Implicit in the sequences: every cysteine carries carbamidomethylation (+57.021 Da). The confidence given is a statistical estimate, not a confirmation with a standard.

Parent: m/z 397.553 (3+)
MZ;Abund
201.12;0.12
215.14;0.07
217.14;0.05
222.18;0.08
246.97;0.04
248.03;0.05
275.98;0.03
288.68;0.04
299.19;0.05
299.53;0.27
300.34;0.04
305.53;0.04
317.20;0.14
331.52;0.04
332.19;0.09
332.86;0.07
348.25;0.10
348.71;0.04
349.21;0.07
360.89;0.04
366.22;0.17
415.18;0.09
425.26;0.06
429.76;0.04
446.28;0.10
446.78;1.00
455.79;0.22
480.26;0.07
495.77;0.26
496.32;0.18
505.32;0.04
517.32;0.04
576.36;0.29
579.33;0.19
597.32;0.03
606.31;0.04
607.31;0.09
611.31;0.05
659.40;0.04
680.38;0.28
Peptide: TVAR[Label:13C(6)]T[Phospho]PLGQR[Label:13C(6)] (0.99)
Molecular formula: C34[13C]12H84N17O17P
Calculated monoisotopic mass: 1189.6371 Da
Intensity explained: 47%
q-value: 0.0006
Measured neutral mass: 1189.637 Da
Residues whose order the peaks leave open: T1-V2, A3-T5, P6-L7, G8-R10
Ions assigned:
446.78,y8-H3PO4++
576.36,y5
495.77,y8++
496.32,y9-H3PO4++
366.22,y3
201.12,b2
415.18,int(AR[Label:13C(6)]T[Phospho])
288.68,y5++
659.40,y6-H3PO4
517.32,b5-H3PO4

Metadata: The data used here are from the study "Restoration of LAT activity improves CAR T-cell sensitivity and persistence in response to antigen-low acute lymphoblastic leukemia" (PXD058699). The sample analysed here came from Homo sapiens. Enzymatic digestion was performed using trypsin. Precursors were fragmented using HCD; instrument: Q Exactive HF-X.